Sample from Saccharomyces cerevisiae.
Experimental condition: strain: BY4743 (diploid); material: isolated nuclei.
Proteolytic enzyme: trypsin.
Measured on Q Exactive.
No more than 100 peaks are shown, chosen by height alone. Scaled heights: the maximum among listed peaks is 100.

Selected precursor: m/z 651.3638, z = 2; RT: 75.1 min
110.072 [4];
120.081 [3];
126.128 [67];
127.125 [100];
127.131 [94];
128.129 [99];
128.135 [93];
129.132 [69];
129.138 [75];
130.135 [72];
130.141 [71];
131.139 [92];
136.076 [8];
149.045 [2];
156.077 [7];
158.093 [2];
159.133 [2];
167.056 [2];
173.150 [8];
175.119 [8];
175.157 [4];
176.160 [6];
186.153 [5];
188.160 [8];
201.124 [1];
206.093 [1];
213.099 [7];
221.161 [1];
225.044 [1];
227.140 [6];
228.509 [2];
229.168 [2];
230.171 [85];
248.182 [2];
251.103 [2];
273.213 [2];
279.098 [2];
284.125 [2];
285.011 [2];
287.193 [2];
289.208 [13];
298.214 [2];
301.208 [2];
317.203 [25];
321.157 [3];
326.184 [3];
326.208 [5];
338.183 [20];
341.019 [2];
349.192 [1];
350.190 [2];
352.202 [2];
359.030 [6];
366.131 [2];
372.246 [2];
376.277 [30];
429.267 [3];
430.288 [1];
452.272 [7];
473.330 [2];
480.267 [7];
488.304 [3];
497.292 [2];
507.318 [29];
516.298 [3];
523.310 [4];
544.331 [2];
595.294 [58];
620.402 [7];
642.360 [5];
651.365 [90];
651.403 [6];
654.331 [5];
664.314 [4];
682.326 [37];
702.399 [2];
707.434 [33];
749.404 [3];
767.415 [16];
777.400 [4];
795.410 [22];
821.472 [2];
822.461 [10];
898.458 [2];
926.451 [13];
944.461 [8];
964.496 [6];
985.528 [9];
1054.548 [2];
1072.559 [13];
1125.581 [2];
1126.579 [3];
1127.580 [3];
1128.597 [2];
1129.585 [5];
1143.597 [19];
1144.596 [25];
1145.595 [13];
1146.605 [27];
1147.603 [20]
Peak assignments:
126.128 → reporter
127.125 → reporter
127.131 → reporter
128.129 → reporter
128.135 → reporter
129.132 → reporter
129.138 → reporter
130.135 → reporter
130.141 → reporter
131.139 → reporter
136.076 → immonium Y
201.124 → int(SI)
230.171 → whole tag
251.103 → int(YD-CO)
279.098 → int(YD)
289.208 → a1
317.203 → b1
366.131 → int(YDS)
376.277 → y1
452.272 → a2
480.267 → b2
507.318 → y2
595.294 → b3
620.402 → y3
642.360 → precursor-H2O++
651.365 → precursor++
654.331 → a4
664.314 → b4-H2O
682.326 → b4
707.434 → y4
767.415 → a5
777.400 → b5-H2O
795.410 → b5
822.461 → y5
898.458 → a6
926.451 → b6
985.528 → y6
Top candidate: (tmt)-SYDSIMK(tmt) (prob. 98%)
Bonds covered: 6 of 6
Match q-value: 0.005
Protein match: Ras-related protein SEC4 (SEC4, P07560)
Protein positions: 16-22
Taxon: Saccharomyces cerevisiae
Precursor neutral mass: 1300.713 Da
Order not fixed by the main ion series: none